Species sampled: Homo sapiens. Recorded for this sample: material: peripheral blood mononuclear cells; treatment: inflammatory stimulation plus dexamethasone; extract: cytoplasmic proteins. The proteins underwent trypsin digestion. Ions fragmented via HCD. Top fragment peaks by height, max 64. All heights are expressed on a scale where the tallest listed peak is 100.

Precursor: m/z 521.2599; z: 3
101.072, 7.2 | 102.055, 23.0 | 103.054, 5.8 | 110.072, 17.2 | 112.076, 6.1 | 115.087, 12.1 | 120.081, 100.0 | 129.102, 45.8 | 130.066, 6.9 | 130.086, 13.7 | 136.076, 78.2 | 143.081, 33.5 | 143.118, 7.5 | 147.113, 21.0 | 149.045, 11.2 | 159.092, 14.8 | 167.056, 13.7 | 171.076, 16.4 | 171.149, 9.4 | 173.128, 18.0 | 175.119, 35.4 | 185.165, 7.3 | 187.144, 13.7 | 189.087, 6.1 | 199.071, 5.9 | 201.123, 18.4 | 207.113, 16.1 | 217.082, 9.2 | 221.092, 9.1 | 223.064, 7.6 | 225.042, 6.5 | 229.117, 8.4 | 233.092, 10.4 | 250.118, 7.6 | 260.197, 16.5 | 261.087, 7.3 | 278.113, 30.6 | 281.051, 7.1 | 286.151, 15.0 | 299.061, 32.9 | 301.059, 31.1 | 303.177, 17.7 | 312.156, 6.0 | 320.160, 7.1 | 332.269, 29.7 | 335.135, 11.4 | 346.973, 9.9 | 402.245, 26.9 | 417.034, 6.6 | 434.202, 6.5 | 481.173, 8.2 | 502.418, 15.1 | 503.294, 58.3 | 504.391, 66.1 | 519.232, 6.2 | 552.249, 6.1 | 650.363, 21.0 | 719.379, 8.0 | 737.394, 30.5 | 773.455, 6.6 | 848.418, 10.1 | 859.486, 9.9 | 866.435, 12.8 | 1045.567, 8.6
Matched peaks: y1 +R at 175.119, y2 +Q at 303.177, y3 +V at 402.245, y4 +T at 503.294, y5 +F at 650.363, y6 +S at 737.394, y7 +E at 866.435, b2 +YN at 278.113, y2-NH3 at 286.151, y6-H2O at 719.379, y7-H2O at 848.418, b2-NH3 at 261.087, b4-NH3 at 481.173, a2 at 250.118, internal TV-CO at 173.128, internal ES-CO at 189.087, internal ES-H2O at 199.071, internal TV at 201.123, internal ES at 217.082, internal YG at 221.092, internal VE at 229.117, internal YGV at 320.160, internal NYG at 335.135, internal NYGV at 434.202, Q immonium at 101.072, E immonium at 102.055, F immonium at 120.081, Y immonium at 136.076
Best candidate: YNYGVVESFTVQR
Reliability: 99%
Calculated monoisotopic mass: 1560.7573 Da
Bond coverage: 8 of 12
Protein: HLA class II histocompatibility antigen, DR beta 4 chain (HLA-DRB4, P13762)
Taxon: Homo sapiens
Residues the ladder does not order: Y1-N2, Y3-V6